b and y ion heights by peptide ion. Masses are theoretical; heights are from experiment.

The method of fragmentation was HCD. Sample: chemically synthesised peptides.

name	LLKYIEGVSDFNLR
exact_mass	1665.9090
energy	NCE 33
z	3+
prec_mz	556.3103
# 质荷比, 相对强度, 归属
175.119, 9, y1
227.175, 6, b2
275.161, 2, y4++
288.203, 6, y2
332.674, 1, y5++
355.270, 2, b3
376.190, 3, y6++
380.734, 1, b6++
402.246, 20, y3
409.245, 2, b7++
425.725, 1, y7++
502.295, 1, b9++
518.334, 7, b4
549.314, 57, y4
631.418, 4, b5
664.341, 33, y5
720.878, 6, y12++
751.373, 100, y6
760.460, 3, b6
777.420, 2, y13++
817.482, 21, b7
850.442, 4, y7
907.463, 12, y8
916.550, 3, b8
1036.506, 4, y9
1118.609, 1, b10
1149.590, 2, y10
1312.653, 2, y11

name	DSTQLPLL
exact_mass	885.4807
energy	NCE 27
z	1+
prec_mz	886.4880
# 质荷比, 相对强度, 归属
203.066, 3, b2
245.186, 3, y2
304.114, 3, b3
342.239, 100, y3
432.173, 52, b4
455.323, 23, y4
545.257, 77, b5
583.381, 1, y5
642.309, 8, b6
684.429, 1, y6
755.393, 10, b7

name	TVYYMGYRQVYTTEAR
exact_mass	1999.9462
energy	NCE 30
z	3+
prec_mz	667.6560
# 质荷比, 相对强度, 归属
175.119, 3, y1
201.123, 19, b2
246.156, 6, y2
364.187, 4, b3
476.246, 1, y4
562.296, 1, y9++
577.294, 5, y5
672.339, 13, y11++
737.859, 25, y12++
740.357, 4, y6
819.391, 31, y13++
839.426, 1, y7
900.922, 100, y14++
967.484, 1, y8

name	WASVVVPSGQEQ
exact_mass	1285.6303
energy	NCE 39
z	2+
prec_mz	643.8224
# 质荷比, 相对强度, 归属
147.076, 100, y1
276.119, 10, y2
345.156, 24, b3
444.224, 13, b4
543.293, 12, b5
645.284, 46, y6

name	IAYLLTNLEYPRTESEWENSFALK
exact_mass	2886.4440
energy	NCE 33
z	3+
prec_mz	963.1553
# 质荷比, 相对强度, 归属
147.113, 29, y1
185.128, 52, b2
260.197, 27, y2
331.234, 28, y3
348.192, 100, b3
461.276, 19, b4
478.302, 15, y4
565.334, 13, y5
679.377, 13, y6
808.420, 6, y7
847.413, 19, y14++
928.944, 21, y15++
993.466, 17, y16++
994.499, 15, y8
1050.008, 11, y17++
1107.029, 13, y18++
1157.553, 34, y19++
1205.582, 6, b20++
1210.574, 7, y10
1214.095, 30, y20++
1270.637, 11, y21++
1352.169, 7, y22++

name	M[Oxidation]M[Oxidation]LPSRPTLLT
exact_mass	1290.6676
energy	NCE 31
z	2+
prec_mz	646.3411
# 质荷比, 相对强度, 归属
120.066, 5, y1
233.150, 7, y2
295.078, 46, b2
374.678, 1, b6++
408.162, 18, b3
423.204, 1, b7++
442.764, 1, y8++
473.728, 14, b8++
530.270, 19, b9++
544.334, 2, y5
572.823, 3, y10++
586.812, 5, b10++
700.435, 2, y6
748.348, 3, b6
787.467, 4, y7
884.520, 100, y8
946.448, 5, b8
997.604, 25, y9
1059.533, 12, b9
1144.639, 2, y10
1172.617, 1, b10

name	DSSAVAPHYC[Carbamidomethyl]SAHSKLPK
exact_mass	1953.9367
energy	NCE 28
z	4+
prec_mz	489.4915
# 质荷比, 相对强度, 归属
147.113, 5, y1
203.066, 43, b2
244.166, 22, y2
290.098, 4, b3
355.221, 5, y6++
357.250, 4, y3
361.135, 3, b4
443.224, 22, y11+++
475.575, 83, y12+++
485.345, 2, y4
499.254, 65, y13+++
514.271, 5, y9++
532.277, 70, y14+++
555.956, 64, y15+++
572.377, 8, y5
584.966, 85, y16+++
595.803, 14, y10++
613.977, 5, y17+++
664.332, 19, y11++
709.436, 3, y6
712.859, 100, y12++
748.377, 50, y13++
797.912, 31, y14++
833.430, 3, y15++
1027.535, 2, y9
1190.599, 3, y10

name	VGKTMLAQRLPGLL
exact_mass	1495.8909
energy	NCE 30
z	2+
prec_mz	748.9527
# 质荷比, 相对强度, 归属
132.102, 15, y1
245.186, 12, y2
285.192, 17, b3
386.240, 44, b4
399.260, 62, y4
517.280, 24, b5
626.863, 27, b12++
630.364, 21, b6
668.445, 19, y6
670.908, 19, y12++
683.405, 31, b13++
699.419, 14, y13++
796.504, 39, y7
867.541, 100, y8
980.625, 62, y9
985.561, 20, b9
1098.645, 41, b10
1111.666, 61, y10
1195.698, 11, b11
1212.713, 72, y11

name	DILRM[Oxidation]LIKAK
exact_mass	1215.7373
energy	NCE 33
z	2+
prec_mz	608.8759
# 质荷比, 相对强度, 归属
147.113, 100, y1
218.150, 67, y2
229.118, 16, b2
323.173, 4, b5++
346.245, 19, y3
379.715, 4, b6++
459.329, 4, y4
494.820, 12, y8++
498.303, 4, b4
535.823, 37, b9++
551.362, 20, y9++
645.339, 7, b5
758.423, 12, b6
871.507, 30, b7
999.602, 15, b8
1070.639, 6, b9

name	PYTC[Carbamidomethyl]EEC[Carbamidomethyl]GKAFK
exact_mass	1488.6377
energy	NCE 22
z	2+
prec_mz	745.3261
# 质荷比, 相对强度, 归属
147.113, 24, y1
261.123, 57, b2
294.181, 27, y2
362.171, 27, b3
365.218, 31, y3
522.202, 8, b4
550.335, 13, y5
598.739, 18, b10++
615.268, 100, y10++
651.244, 19, b5
672.273, 34, b11++
696.800, 73, y11++
710.365, 24, y6
780.287, 24, b6
839.408, 19, y7
940.318, 9, b7
968.451, 23, y8
1125.434, 30, b9
1128.481, 38, y9
1196.471, 25, b10
1229.529, 83, y10
1343.539, 27, b11
1392.592, 16, y11